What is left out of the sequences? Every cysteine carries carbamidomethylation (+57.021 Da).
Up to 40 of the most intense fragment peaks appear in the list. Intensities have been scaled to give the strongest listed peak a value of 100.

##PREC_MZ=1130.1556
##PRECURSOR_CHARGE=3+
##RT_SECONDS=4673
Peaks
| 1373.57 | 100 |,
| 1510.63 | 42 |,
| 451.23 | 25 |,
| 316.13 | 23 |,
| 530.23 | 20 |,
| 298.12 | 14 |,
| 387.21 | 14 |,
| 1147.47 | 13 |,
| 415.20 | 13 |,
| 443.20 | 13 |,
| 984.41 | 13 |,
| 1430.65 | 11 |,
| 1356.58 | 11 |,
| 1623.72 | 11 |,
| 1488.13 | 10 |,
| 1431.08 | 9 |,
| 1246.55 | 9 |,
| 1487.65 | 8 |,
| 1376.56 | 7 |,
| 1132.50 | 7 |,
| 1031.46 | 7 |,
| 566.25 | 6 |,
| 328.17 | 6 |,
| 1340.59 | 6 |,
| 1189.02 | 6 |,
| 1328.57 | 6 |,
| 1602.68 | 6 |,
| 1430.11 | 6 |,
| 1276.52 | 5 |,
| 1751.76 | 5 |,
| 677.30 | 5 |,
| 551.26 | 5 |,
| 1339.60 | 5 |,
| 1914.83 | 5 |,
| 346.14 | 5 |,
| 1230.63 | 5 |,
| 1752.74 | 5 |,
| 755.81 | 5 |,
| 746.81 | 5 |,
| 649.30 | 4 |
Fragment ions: 451.23 is y3 +FER; 566.25 is y4 +D; 984.41 is y8; 1147.47 is y9 +Y; 1276.52 is y10 +E; 1373.57 is y11 +P; 1510.63 is y12 +H; 755.81 is y12++; 1623.72 is y13 +I; 1751.76 is y14 +Q; 1914.83 is y15 +Y; 1031.46 is y16++ +F; 1132.50 is y18++ +SD; 1189.02 is y19++ +I; 1246.55 is y20++ +D; 1356.58 is y22++ +GY; 1430.11 is y23++ +F; 1487.65 is y24++ +D; 1602.68 is y26++ +MV; 316.13 is b3 +SPM; 415.20 is b4 +V; 530.23 is b5 +D; 677.30 is b6 +F; 746.81 is y12-H2O++; 298.12 is b3-H2O; 387.21 is a4; 649.30 is a6; 328.17 is internal-PMV; 346.14 is internal-MVD; 443.20 is internal-PMVD
Interpretation: SPMVDFGYDISDFYQIHPEYGTMEDFER, probability 99%
Chemical formula: C153H210N34O50S2 | Calculated monoisotopic mass: 3387.4376 Da | Precursor error: +2.2 ppm | Explained intensity: 85% | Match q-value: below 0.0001 | Source protein: Maltase A1 (Mal-A1, P07190) | Location: 73-100 | Order not shown by the fragments: S1-P2, G7-Y8, S11-D12, G21-E24, F26-R28

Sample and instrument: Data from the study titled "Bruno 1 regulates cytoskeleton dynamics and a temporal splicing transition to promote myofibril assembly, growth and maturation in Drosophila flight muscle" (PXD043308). Organism of origin: Drosophila melanogaster. Dissected flight muscle (30 flies per sample) processed with iST kit (trypsin); peptides separated on 25 cm C18 nanoLC column, 100 min gradient; Q Exactive HF, data-dependent top-10 acquisition, label-free. Sample conditions: material: flight muscle. The digestion used trypsin. Mass spectrometer Q Exactive HF, fragmentation HCD.